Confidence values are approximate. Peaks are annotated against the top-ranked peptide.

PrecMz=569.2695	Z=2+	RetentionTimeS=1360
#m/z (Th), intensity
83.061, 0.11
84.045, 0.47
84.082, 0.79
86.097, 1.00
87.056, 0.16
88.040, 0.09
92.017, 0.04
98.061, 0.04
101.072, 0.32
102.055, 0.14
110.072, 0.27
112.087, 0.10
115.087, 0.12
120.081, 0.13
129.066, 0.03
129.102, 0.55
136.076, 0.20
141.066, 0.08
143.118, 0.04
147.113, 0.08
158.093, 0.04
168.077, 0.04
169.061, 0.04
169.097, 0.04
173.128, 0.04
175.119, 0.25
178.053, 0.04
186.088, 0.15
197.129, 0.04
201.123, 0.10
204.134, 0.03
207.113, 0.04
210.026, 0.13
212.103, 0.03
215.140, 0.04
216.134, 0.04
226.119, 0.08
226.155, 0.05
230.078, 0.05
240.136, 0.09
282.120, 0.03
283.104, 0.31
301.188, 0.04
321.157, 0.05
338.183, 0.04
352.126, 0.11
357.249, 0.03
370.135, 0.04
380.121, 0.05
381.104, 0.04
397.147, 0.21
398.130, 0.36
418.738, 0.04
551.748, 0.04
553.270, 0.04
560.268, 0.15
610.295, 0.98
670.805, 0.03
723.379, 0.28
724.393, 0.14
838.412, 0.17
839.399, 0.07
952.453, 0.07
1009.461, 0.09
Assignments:
mz,ion
175.119,y1 +R
338.183,y2 +Y
553.270,y4 +SQ
610.295,y5 +G
723.379,y6 +I
838.412,y7 +D
952.453,y8 +N
186.088,b2 +QG
321.157,y2-NH3
168.077,b2-H2O
169.061,b2-NH3
282.120,b3-H2O
283.104,b3-NH3
397.147,b4-H2O
398.130,b4-NH3
101.072,a1
158.093,a2
560.268,parent-H2O^2
230.078,internal-ND
84.045,Q-NH3 immonium
86.097,L/I immonium
87.056,N immonium
88.040,D immonium
112.087,R-NH3 immonium
136.076,Y immonium
Putative peptide: QGNDIGSQYR
Reliability: 0.99
PTMs: none | Theoretical neutral mass: 1136.5210 Da | Mass error: +3.0 ppm | Share of listed intensity explained: 59% | Neutral mass: 1136.524 Da | Residues whose order the peaks leave open: Q1-G2, S7-Q8

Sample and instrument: Proteins were subjected to digestion with trypsin. Setup: Q Exactive HF, HCD.